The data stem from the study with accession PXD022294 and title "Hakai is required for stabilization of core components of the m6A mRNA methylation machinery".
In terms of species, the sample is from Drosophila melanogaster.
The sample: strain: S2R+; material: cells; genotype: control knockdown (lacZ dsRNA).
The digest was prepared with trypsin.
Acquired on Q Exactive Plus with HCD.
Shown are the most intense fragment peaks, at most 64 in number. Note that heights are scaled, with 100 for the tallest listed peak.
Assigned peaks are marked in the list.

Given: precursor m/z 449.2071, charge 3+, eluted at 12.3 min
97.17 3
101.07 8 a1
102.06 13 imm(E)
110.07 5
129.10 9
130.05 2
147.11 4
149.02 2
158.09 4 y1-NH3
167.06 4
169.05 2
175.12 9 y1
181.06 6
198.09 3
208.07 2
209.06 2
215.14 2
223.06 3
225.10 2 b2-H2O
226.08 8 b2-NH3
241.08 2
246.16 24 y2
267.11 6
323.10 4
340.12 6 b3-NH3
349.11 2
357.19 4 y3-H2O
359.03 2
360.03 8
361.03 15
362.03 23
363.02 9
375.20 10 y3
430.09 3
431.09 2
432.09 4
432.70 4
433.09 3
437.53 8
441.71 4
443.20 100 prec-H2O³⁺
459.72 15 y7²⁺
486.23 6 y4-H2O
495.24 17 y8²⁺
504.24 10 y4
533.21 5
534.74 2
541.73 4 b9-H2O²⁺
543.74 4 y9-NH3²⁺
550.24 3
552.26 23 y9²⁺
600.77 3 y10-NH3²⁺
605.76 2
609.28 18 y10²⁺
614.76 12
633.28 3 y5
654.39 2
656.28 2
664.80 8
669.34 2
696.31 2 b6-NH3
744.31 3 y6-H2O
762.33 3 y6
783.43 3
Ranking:
- QNNAREEEEAR (confidence 0.99)
Modifications: none
Elemental formula: C51H84N20O23
Calculated mass: 1344.6018 Da
Precursor mass error: -1.7 ppm
Bond coverage: 10 of 10
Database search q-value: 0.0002